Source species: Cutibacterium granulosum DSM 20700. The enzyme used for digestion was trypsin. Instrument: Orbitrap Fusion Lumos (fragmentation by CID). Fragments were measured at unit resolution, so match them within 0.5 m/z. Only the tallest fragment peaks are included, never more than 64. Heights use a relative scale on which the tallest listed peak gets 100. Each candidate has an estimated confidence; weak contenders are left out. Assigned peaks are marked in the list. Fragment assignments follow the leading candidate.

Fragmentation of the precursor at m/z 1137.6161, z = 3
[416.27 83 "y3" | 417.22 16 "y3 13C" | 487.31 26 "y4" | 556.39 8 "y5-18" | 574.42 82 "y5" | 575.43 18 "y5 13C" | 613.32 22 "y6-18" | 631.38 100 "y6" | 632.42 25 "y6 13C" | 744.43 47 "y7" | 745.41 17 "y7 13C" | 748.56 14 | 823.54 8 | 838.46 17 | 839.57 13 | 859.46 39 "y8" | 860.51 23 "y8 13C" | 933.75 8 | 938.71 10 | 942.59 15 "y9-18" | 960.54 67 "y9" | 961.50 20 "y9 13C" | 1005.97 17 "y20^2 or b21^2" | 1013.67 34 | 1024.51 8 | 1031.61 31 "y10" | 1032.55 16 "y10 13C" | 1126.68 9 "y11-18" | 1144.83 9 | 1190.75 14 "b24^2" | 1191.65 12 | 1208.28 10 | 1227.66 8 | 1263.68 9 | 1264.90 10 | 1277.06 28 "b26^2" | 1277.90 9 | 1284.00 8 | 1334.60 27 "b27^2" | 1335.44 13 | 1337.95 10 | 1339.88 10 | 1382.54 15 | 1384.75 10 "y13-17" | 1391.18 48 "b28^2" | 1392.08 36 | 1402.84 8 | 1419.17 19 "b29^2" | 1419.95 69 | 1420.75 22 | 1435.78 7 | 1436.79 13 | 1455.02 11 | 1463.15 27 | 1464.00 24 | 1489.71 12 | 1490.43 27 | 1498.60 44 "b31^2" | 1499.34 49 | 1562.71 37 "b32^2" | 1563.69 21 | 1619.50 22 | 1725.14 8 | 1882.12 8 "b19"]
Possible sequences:
1. SVIVAPGNDHEPIALALLAGAEQLATDLGSAQLR (good, 90%)
Formula: C149H248N42O49
Error: +1.7 ppm
Intensity explained: 61%
Source protein: tRNA threonylcarbamoyladenosine biosynthesis protein TsaE (H641_06093, U1EX81)
Protein positions: 166-199
Organism: Cutibacterium granulosum